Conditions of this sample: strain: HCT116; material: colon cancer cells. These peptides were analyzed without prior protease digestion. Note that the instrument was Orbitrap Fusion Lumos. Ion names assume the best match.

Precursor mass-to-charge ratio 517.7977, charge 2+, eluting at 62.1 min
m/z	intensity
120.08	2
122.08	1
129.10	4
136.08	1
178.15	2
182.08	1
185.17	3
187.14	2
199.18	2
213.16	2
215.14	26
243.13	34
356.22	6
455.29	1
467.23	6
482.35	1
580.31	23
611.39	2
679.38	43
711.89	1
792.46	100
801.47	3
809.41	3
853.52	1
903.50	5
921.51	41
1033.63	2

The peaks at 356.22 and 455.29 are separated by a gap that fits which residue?
The interval measures 99.07 and matches valine (V), residue mass 99.07.

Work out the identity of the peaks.
ion	m/z
y6	792.46
y5	679.38
y7	921.51
b2	243.13
a2	215.14
y4	580.31
b3	356.22
y3	467.23
y7-18	903.50
int. IV-28	185.17
int. IV	213.16
y1	182.08
immonium Y	136.08
b7	853.52
b4	455.29
int. IVIR	482.35

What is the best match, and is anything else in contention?
IEIVIREY - almost certain